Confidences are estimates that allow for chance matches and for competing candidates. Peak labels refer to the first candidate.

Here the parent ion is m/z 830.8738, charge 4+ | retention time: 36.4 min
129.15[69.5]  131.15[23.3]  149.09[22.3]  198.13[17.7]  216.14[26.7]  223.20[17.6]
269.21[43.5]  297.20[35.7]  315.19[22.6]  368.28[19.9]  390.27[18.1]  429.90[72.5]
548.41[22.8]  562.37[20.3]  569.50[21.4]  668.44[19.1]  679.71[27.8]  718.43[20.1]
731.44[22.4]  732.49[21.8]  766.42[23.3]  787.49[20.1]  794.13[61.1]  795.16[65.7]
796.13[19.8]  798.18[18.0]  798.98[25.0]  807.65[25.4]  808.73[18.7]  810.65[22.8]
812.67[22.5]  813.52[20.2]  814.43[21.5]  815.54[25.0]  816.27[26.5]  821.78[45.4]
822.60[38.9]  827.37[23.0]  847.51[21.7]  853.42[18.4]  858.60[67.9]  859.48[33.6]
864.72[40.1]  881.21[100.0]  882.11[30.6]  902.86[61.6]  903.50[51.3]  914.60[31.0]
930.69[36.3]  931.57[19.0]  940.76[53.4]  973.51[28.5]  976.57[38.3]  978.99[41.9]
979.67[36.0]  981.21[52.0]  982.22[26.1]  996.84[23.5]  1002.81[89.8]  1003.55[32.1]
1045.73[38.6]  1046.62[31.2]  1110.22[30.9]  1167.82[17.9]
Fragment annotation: 390.27: y3; 562.37: y5; 973.51: y9; 766.42: y14^2; 881.21: y17^2; 930.69: y18^2; 981.21: y19^2; 1045.73: y20^2; 1110.22: y21^2; 1167.82: y22^2; 864.72: y24^3; 902.86: y25^3; 940.76: y26^3; 1002.81: y28^3; 216.14: b3; 315.19: b4; 198.13: b3-H2O; 297.20: b4-H2O; 368.28: b5-H2O; 914.60: b19-H2O^2; 429.90: y8^2 or b9^2
Suggested sequence: GGTVADLDEQDEETVTAGGKEDEDPAKGDQSR at M+1 (high, 90%)
Theoretical neutral mass: 3318.4608 Da; Explained intensity: 39%; Source protein: SWI/SNF complex subunit SMARCC1 (SMARCC1, Q92922); Residues: 402-433; Measured neutral mass: 3319.466 Da (M+1 peak); Stretches of unproven order: G1-T3, A5-D6, E9-Q10, T16-G18, G19-E23, D24-K27, G28-D29, Q30-R32

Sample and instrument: The sample was obtained from Homo sapiens. Experimental condition: extract: on-bead tryptic digest of immunoprecipitate; method: Orbitrap Fusion. The digest was prepared with trypsin. Fragmentation | HCD. Fragment masses are of low resolution, good to about 0.5 m/z.